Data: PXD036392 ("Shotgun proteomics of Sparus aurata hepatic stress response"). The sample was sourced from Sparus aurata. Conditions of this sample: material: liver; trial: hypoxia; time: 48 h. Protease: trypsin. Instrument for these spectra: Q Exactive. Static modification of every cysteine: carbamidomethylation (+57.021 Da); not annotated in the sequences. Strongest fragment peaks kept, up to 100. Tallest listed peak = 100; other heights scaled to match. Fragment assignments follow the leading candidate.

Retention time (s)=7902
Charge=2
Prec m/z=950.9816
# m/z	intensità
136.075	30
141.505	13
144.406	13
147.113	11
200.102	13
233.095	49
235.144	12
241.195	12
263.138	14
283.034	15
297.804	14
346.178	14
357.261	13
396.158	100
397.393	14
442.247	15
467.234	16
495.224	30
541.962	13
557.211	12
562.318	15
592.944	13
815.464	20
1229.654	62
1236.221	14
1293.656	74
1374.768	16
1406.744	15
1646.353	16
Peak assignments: y1 +K = 147.113; y6 = 562.318; y9 +GPV = 815.464; y13 = 1293.656; y14 +I = 1406.744; b2 +TM = 233.095; b3 +Y = 396.158; b4 +V = 495.224; y13-CH4SO = 1229.654; a4 = 467.234; internal YV-CO = 235.144; internal YV = 263.138; imm. Y = 136.075
Top candidate: TMYVIPFSM(+15.99)GPVGSALSK (fairly high, 90%)
Matched intensity: 67%
Protein match: phosphoenolpyruvate carboxykinase (GTP) (LOC115570473, A0A671VR66)
Location: 150-167
Organism: Sparus aurata
Residues the ladder does not order: T1-M2, P6-M9, G10-V12, G13-S17